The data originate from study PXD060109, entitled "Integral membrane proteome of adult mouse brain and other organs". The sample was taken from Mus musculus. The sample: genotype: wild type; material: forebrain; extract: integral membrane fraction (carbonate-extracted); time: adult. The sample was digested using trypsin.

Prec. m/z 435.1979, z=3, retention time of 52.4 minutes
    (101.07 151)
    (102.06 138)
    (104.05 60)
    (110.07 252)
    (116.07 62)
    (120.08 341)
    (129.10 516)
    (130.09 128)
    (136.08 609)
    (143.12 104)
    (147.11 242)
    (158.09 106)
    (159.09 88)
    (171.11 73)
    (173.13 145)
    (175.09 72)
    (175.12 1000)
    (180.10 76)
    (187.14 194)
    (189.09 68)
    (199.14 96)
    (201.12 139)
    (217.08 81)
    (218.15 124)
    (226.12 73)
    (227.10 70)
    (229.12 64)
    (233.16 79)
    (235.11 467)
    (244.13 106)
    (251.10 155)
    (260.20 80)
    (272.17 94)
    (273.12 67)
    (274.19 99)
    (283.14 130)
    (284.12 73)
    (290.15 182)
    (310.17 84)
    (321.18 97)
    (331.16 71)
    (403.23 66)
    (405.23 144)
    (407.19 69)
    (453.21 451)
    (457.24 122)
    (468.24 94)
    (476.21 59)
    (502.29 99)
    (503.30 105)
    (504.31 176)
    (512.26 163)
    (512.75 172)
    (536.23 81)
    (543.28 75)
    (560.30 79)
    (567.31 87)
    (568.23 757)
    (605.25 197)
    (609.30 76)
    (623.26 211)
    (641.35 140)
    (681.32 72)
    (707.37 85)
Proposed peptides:
1. KDYESLDYDR | firm, 99%
Backbone bonds with an ion: 8 of 9 | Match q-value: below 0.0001 | Protein match: H(+)/Cl(-) exchange transporter 6 (Clcn6, O35454) | Residues: 46-55 | Organism: Mus musculus | Precursor neutral mass: 1302.572 Da
Peak annotations: 175.12 [y1 +R], 290.15 [y2 +D], 453.21 [y3 +Y], 227.10 [y3(2+)], 568.23 [y4 +D], 681.32 [y5 +L], 244.13 [b2 +KD], 407.19 [b3 +Y], 536.23 [b4 +E], 623.26 [b5 +S], 158.09 [y1-NH3], 273.12 [y2-NH3], 226.12 [b2-H2O], 605.25 [b5-H2O], 102.06 [imm E], 136.08 [imm Y]